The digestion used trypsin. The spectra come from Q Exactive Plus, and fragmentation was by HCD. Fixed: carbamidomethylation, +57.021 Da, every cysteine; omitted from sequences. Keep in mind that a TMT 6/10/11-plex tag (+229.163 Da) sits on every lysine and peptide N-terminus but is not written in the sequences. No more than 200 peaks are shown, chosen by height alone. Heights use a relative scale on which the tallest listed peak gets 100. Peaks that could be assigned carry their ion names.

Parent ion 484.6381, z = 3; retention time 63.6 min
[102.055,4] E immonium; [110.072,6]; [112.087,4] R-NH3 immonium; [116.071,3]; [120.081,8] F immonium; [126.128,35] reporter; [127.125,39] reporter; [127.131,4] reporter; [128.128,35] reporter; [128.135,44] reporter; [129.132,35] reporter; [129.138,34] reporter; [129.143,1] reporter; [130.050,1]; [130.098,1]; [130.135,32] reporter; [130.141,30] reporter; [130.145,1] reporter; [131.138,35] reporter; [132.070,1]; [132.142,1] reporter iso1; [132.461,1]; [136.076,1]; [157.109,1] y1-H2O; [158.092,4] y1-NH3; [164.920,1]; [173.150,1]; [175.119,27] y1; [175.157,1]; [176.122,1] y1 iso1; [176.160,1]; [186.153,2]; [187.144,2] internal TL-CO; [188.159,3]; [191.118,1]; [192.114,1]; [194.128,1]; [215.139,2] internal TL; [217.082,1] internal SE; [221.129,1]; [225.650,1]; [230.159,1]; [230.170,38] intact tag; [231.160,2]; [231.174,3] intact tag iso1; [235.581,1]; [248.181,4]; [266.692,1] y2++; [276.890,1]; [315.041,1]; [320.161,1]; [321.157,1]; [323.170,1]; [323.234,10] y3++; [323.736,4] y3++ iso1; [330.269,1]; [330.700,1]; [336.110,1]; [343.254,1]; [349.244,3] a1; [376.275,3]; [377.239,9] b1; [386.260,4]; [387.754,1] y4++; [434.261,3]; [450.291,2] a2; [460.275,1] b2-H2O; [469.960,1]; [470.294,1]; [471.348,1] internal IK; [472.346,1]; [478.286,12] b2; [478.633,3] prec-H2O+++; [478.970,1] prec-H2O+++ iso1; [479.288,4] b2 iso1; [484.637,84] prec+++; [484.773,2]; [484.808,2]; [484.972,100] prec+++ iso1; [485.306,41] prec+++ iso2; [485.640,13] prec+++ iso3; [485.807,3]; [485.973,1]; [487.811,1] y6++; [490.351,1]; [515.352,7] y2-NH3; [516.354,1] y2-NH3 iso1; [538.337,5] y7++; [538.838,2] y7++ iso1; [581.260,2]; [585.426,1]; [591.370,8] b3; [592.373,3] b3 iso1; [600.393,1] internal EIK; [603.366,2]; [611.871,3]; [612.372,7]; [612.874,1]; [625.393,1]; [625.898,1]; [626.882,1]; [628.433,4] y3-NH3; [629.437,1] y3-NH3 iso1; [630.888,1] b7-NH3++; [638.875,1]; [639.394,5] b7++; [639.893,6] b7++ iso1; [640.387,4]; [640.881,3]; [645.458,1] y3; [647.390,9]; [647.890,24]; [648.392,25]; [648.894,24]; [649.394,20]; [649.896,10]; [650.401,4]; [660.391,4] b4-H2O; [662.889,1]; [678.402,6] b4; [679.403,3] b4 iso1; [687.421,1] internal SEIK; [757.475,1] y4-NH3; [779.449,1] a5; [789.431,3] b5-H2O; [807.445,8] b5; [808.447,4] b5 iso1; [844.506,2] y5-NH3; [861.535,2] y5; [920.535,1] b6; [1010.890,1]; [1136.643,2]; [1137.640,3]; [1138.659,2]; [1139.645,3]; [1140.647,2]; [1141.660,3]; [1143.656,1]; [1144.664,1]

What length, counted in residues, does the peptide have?
Length: 8 residues.

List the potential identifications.
FTLSEIKR
Est. probability: 0.99